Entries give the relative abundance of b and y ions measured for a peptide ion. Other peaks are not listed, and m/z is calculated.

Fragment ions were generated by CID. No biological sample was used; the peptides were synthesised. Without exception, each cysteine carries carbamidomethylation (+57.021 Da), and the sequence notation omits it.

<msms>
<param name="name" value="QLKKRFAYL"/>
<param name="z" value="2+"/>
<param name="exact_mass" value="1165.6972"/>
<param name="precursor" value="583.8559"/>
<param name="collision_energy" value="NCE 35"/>
<mz>242.150 295.165 366.202 399.237 436.777 463.285 498.340 513.271 518.309 519.827 654.441 669.372 797.467 801.509 872.547 925.562</mz>
<y>4 18 2 7 9 27 9 11 100 18 4 22 36 4 7 42</y>
<assignment>"b2" "y2" "y3" "y6^2" "b7^2" "y7^2" "b4" "y4" "b8^2" "y8^2" "b5" "y5" "y6" "b6" "b7" "y7"</assignment>
</msms>

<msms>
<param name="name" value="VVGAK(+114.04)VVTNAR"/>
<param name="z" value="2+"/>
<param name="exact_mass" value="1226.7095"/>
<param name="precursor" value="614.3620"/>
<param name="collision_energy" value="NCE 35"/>
<mz>199.144 246.156 256.166 327.203 360.199 451.264 461.247 486.783 515.294 560.315 564.828 569.341 659.383 668.409 767.477 868.525 901.521 972.559 982.568 1029.580 1053.605</mz>
<y>3 16 4 5 12 19 37 12 100 37 18 27 52 16 18 6 17 2 5 22 3</y>
<assignment>"b2" "y2" "b3" "b4" "y3" "y7^2" "y4" "y8^2" "y9^2" "y5" "y10^2" "b5" "y6" "b6" "b7" "b8" "y7" "y8" "b9" "y9" "b10"</assignment>
</msms>

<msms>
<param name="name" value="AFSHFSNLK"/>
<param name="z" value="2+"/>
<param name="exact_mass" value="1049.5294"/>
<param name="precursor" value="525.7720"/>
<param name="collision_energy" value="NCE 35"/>
<mz>219.113 260.197 306.145 373.203 374.240 416.719 443.204 461.272 490.253 590.272 608.340 677.304 745.399 791.347 832.431 904.431</mz>
<y>7 3 3 35 4 100 9 20 25 11 47 3 21 6 46 18</y>
<assignment>"b2" "y2" "b3" "y6^2" "y3" "y7^2" "b4" "y4" "y8^2" "b5" "y5" "b6" "y6" "b7" "y7" "b8"</assignment>
</msms>